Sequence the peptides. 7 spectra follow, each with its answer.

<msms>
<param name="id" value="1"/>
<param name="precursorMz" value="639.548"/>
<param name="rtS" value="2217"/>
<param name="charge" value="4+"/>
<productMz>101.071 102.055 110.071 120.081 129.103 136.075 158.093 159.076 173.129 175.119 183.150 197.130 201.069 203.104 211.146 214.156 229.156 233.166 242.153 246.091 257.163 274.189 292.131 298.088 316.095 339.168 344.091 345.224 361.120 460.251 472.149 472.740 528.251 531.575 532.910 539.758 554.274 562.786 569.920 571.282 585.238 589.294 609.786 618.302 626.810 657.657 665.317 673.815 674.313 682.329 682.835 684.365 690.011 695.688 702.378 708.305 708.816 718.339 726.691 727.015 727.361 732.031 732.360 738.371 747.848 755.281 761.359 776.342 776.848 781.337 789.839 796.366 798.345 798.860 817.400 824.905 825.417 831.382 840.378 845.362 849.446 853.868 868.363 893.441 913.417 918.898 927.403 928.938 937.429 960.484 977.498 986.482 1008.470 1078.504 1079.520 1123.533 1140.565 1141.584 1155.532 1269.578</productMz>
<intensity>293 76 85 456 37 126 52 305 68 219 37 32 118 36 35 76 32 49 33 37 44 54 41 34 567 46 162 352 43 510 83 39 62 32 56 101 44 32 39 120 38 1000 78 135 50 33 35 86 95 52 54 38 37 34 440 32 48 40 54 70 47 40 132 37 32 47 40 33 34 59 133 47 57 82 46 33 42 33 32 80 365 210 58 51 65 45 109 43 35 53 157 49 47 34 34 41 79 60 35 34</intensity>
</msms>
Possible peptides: {"DC[+125.0477]QLNAHKDHQYQFLEDAVR": "90%"}
Ion assignments:
y1	175.119
y2	274.189
y3	345.224
y4	460.251
y5	589.294
y6	702.378
y7	849.446
y8	977.498
y9	1140.565
y13++	824.905
y14++	893.441
y16+++	657.657
b2	344.091
b3	472.149
b4	585.238
b11++	708.305
b12++	789.839
b13++	853.868
b14++	927.403
y1-NH3	158.093
y2-NH3	257.163
y5-H2O	571.282
y6-H2O	684.365
y8-NH3	960.484
y9-NH3	1123.533
b12-NH3++	781.337
b13-NH3++	845.362
b14-NH3++	918.898
a2	316.095
internal QY	292.131
imm Q	101.071
imm E	102.055
imm H	110.071
imm F	120.081
imm Y	136.075

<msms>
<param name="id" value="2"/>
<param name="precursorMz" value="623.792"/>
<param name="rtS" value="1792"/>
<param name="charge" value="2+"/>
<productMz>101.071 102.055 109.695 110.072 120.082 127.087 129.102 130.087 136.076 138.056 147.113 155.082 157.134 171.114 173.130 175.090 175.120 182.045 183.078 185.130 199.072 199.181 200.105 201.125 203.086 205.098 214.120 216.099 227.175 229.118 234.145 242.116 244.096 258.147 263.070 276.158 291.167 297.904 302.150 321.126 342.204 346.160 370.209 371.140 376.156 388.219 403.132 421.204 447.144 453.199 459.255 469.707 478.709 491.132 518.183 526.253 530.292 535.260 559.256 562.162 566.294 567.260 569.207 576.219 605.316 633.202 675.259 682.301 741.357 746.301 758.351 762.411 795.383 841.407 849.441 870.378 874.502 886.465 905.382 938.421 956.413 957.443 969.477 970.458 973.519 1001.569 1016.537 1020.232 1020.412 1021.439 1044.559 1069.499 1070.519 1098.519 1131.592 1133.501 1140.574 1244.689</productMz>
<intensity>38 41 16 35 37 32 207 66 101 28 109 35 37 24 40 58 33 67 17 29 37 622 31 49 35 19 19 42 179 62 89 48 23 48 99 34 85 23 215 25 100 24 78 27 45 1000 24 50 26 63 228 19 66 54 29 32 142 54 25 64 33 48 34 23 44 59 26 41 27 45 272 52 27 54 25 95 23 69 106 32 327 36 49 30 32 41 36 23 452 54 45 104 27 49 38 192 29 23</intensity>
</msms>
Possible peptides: {"ILDM[+15.9949]C[+125.0477]AAPGSK": "90%"}
Ion assignments:
y1	147.113
y2	234.145
y3	291.167
y4	388.219
y5	459.255
y6	530.292
y7	758.351
y8	905.382
y8++	453.199
y9	1020.412
y10	1133.501
y10++	567.260
b2	227.175
b3	342.204
b8	956.413
y1-H2O	129.102
y1-NH3	130.087
y4-H2O	370.209
y10-CH4SO	1069.499
b8-H2O	938.421
a2	199.181
internal PG-CO	127.087
internal PG	155.082
internal LD-CO	201.125
internal LD	229.118
internal PGS	242.116
internal DM[+15.9949]	263.070
internal C[+125.0477]AA	371.140
internal LDM[+15.9949]	376.156
internal DM[+15.9949]C[+125.0477]A	562.162

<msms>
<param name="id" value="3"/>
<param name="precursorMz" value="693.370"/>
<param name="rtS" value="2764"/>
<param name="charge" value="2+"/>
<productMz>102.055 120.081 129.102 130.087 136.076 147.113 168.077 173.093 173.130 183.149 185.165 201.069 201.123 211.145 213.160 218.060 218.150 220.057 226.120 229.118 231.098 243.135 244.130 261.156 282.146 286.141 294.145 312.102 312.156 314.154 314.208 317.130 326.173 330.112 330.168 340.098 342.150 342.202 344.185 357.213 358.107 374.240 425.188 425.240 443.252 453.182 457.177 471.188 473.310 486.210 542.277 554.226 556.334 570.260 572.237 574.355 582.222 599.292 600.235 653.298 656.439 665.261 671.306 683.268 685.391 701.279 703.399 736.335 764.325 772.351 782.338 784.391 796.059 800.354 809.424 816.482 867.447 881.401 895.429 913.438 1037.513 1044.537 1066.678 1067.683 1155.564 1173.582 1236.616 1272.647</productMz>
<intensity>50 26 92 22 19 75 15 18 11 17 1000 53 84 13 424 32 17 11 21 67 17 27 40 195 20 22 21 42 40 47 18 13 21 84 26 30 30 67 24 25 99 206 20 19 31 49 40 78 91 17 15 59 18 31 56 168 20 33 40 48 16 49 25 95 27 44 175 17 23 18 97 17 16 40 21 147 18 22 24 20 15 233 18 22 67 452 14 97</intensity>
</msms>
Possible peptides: {"LVEC[+125.0477]LETVLNK": "90%"}
Ion assignments:
y1	147.113
y2	261.156
y3	374.240
y4	473.310
y5	574.355
y6	703.399
y7	816.482
y8	1044.537
y9	1173.582
y10	1272.647
b2	213.160
b3	342.202
b4	570.260
b7	913.438
y1-H2O	129.102
y1-NH3	130.087
y2-NH3	244.130
y3-NH3	357.213
y6-H2O	685.391
y9-H2O	1155.564
b7-H2O	895.429
a2	185.165
a3	314.208
internal TV-CO	173.130
internal TV	201.123
internal VE	229.118
internal ET	231.098
internal LE	243.135
internal ETV-H2O	312.156
internal C[+125.0477]L-CO	314.154
internal LET-H2O	326.173
internal EC[+125.0477]-CO	330.112
internal ETV	330.168
internal EC[+125.0477]-H2O	340.098
internal C[+125.0477]L	342.150
internal LET	344.185
internal EC[+125.0477]	358.107
internal LETV	443.252
internal EC[+125.0477]L-H2O	453.182
internal VEC[+125.0477]	457.177
internal EC[+125.0477]L	471.188
internal C[+125.0477]LET	572.237
internal EC[+125.0477]LE	600.235
imm E	102.055

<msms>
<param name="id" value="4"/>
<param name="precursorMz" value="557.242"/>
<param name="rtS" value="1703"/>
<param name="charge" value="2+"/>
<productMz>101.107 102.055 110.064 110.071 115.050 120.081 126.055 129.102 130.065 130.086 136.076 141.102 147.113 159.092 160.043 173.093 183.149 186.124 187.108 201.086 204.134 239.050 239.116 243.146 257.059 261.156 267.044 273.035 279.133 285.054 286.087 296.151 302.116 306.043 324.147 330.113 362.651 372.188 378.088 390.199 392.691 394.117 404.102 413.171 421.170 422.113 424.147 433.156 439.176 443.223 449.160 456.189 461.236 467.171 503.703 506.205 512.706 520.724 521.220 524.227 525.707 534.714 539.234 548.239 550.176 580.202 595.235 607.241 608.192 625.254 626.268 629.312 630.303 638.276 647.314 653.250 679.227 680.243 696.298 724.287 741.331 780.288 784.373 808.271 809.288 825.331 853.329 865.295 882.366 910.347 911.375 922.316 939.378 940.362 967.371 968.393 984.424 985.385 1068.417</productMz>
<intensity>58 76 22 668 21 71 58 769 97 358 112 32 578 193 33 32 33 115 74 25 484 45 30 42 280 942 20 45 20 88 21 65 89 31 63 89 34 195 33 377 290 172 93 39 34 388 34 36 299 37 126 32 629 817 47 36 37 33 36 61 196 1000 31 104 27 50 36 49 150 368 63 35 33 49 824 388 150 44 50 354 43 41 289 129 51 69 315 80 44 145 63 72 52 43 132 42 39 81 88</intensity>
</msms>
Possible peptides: {"C[+125.0477]THWAEGGK": "90%"}
Ion assignments:
y1	147.113
y2	204.134
y3	261.156
y4	390.199
y5	461.236
y6	647.314
y7	784.373
y7++	392.691
b2	330.113
b3	467.171
b4	653.250
b5	724.287
b5++	362.651
b6	853.329
b7	910.347
b8	967.371
y1-H2O	129.102
y1-NH3	130.086
y2-H2O	186.124
y2-NH3	187.108
y3-H2O	243.146
y4-H2O	372.188
y5-H2O	443.223
b3-H2O	449.160
a2	302.116
a3	439.176
a4	625.254
a6	825.331
a8	939.378
precursor-H2O++	548.239
internal GG	115.050
internal AE-CO	173.093
internal AE	201.086
internal TH	239.116
internal HW-CO	296.151
internal HW	324.147
internal HWAE	524.227
imm K	101.107
imm E	102.055
imm H	110.071
imm W	159.092

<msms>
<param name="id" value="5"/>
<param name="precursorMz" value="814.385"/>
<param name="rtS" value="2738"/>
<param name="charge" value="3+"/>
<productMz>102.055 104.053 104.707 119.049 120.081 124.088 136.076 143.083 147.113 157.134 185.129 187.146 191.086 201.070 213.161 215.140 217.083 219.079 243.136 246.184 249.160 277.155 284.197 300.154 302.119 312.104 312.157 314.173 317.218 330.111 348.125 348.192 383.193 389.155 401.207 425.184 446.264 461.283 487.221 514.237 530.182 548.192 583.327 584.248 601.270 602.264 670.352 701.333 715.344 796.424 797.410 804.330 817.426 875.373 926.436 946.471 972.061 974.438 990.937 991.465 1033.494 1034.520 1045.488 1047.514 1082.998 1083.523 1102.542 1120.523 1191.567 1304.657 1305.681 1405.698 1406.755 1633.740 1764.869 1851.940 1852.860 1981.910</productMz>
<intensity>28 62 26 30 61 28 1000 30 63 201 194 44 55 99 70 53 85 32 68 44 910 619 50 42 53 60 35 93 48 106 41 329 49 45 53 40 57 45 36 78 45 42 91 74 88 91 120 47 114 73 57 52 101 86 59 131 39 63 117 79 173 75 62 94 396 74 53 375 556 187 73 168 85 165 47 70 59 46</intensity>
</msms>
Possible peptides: {"YLALESMC[+125.0477]TLASSEFSHEAVK": "90%"}
Ion assignments:
y1	147.113
y2	246.184
y3	317.218
y4	446.264
y5	583.327
y6	670.352
y7	817.426
y8	946.471
y9	1033.494
y10	1120.523
y11	1191.567
y12	1304.657
y13	1405.698
y14	1633.740
y17++	990.937
y19++	1082.998
b2	277.155
b3	348.192
b4	461.283
a2	249.160
internal LA-CO	157.134
internal LA	185.129
internal TL-CO	187.146
internal SM-CO	191.086
internal SM-H2O	201.070
internal TL	215.140
internal ES	217.083
internal SM	219.079
internal LE	243.136
internal EAV	300.154
internal C[+125.0477]T-CO	302.119
internal C[+125.0477]T-H2O	312.104
internal ALE	314.173
internal C[+125.0477]T	330.111
internal ESM	348.125
internal ALES	401.207
internal C[+125.0477]TLA	514.237
imm E	102.055
imm M	104.053
imm F	120.081
imm Y	136.076

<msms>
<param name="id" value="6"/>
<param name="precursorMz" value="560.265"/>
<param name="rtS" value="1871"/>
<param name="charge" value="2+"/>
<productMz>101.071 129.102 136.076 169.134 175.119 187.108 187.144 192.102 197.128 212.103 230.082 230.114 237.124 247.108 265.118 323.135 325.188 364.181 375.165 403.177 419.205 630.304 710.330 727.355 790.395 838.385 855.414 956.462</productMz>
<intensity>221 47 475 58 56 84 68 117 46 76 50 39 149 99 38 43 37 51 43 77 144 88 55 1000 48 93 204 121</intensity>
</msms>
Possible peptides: {"YTQPNIC[+125.0477]R": "90%"}
Ion assignments:
y1	175.119
y2	403.177
y4	630.304
y5	727.355
y5++	364.181
y6	855.414
y7	956.462
b2	265.118
y5-NH3	710.330
y6-NH3	838.385
b2-H2O	247.108
b3-H2O	375.165
a2	237.124
internal PN	212.103
internal TQ	230.114
internal PNI	325.188
imm Q	101.071
imm Y	136.076

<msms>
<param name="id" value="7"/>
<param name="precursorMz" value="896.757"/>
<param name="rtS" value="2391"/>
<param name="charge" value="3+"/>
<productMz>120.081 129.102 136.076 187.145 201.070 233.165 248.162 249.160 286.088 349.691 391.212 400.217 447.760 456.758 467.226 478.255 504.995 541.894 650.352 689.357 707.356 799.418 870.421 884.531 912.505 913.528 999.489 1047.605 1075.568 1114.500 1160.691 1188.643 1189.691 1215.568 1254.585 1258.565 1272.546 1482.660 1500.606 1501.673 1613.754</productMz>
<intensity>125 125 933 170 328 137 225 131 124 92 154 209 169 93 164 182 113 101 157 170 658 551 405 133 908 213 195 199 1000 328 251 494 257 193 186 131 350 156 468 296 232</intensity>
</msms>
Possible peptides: {"LRQWNTLYLC[+125.0477]GTDEYGTATETK": "90%"}
Ion assignments:
y2	248.162
y4	478.255
y7	707.356
y8	870.421
y10	1114.500
y12	1272.546
y13	1500.606
b5++	349.691
b6	799.418
b6++	400.217
b7	912.505
b7++	456.758
b8	1075.568
b9	1188.643
y1-H2O	129.102
y7-H2O	689.357
b6-H2O++	391.212
b7-H2O++	447.760
internal C[+125.0477]G	286.088
imm Y	136.076

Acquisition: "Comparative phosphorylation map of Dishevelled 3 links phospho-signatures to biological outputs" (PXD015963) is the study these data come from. Material from Homo sapiens was analysed. Enzymatic digestion was performed using trypsin. Spectra from LTQ Orbitrap Elite, fragmentation method HCD.